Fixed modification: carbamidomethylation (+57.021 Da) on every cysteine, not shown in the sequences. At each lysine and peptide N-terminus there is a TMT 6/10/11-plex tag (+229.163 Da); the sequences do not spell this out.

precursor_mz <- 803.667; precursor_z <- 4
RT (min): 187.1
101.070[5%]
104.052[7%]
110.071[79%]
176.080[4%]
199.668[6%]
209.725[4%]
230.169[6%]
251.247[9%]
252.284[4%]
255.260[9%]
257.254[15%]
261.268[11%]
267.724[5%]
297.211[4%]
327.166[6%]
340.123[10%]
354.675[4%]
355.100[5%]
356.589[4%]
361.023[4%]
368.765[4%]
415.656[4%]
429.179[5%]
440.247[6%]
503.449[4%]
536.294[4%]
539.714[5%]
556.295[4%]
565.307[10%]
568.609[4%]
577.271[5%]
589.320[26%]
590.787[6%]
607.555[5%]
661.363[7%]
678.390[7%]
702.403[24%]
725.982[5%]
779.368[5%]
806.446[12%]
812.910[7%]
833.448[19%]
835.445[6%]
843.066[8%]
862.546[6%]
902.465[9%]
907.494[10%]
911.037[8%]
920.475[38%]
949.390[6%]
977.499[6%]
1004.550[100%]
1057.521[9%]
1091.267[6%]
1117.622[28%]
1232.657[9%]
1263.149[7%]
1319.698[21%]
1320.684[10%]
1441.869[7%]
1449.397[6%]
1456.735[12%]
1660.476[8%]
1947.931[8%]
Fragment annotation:
565.307 y4
678.390 y5 +I
806.446 y6 +Q
907.494 y7 +T
1004.550 y8 +P
1117.622 y9 +I
1232.657 y10 +D
1319.698 y11 +S
1456.735 y12 +H
589.320 b3 +DLM
702.403 b4 +L
833.448 b5 +M
920.475 b6 +S
1057.521 b7 +H
661.363 y5-NH3
902.465 b6-H2O
327.166 PTQ internal
340.123 HSD internal
440.247 IPTQ internal
101.070 immonium Q
104.052 immonium M
110.071 immonium H
230.169 intact tag
Best hit: DLMLMSHLQDTIQHSDIPTQILYNR
Estimated probability: 99%
Mods: only the fixed ones
Calculated monoisotopic mass: 3210.6368 Da
Intensity explained: 65%
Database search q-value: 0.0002
Precursor neutral mass: 3210.639 Da
Order taken from the database: D1-M3, L8-Q13, L22-R25

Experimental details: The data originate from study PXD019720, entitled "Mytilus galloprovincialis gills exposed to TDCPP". Organism(s): Mytilus galloprovincialis. Recorded for this sample: run type: fraction series; material: gills; mixed conditions: control, solvent control (acetone) and TDCPP 10 µg/L at 7 and 28 days; extract: high pH reversed-phase peptide fraction; fraction: fraction 6. Proteolysis: trypsin. The instrument used was LTQ Orbitrap Elite.